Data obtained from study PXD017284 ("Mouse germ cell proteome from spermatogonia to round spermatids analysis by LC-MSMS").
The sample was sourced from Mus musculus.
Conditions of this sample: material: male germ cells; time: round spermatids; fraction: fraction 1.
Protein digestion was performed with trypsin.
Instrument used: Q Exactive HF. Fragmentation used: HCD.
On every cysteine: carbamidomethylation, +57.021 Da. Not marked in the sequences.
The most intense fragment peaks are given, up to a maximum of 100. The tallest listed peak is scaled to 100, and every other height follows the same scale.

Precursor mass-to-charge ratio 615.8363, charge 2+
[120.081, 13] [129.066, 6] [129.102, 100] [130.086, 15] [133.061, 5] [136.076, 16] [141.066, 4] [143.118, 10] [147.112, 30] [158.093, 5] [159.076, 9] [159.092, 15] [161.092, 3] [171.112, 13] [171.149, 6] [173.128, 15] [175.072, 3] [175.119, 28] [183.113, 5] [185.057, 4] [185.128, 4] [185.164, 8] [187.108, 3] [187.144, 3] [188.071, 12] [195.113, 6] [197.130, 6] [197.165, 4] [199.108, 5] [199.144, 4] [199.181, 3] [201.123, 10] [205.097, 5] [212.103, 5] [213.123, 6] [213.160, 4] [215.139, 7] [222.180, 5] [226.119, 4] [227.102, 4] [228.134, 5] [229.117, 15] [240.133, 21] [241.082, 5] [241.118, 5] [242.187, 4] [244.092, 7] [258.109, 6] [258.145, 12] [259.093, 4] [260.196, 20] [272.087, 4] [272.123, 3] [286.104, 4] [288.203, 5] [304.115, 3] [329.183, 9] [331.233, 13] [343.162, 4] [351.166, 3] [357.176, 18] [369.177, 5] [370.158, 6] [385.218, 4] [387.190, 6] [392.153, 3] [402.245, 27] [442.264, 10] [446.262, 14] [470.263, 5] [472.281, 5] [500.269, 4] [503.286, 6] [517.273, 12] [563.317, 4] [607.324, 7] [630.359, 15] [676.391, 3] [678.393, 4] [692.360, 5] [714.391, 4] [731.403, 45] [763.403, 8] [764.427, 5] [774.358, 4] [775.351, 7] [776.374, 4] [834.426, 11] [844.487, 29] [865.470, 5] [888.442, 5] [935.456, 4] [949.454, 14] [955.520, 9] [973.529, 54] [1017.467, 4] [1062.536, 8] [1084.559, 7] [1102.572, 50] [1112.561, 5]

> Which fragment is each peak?
147.112 [y1 +K] | 731.403 [y6] | 844.487 [y7 +L] | 973.529 [y8 +E] | 1102.572 [y9 +E] | 258.145 [b2 +KE] | 387.190 [b3 +E] | 500.269 [b4 +L] | 955.520 [b8] | 1084.559 [b9 +E] | 129.102 [y1-H2O] | 130.086 [y1-NH3] | 240.133 [b2-H2O] | 241.118 [b2-NH3] | 369.177 [b3-H2O] | 370.158 [b3-NH3] | 607.324 [p-NH3^2] | 385.218 [internal DRL]

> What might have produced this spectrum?
KEELADRLEK
Assignment confidence: confident
Probably mixed in: AVIDAAETSSLR, 2+, precursor 616.83. Ions: 171.112 [b2] | 175.119 [y1] | 288.203 [y2] | 470.263 [b5] | 563.317 [y5] | 692.360 [y6] | 834.426 [y8] | 949.454 [y9] | 1062.536 [y10]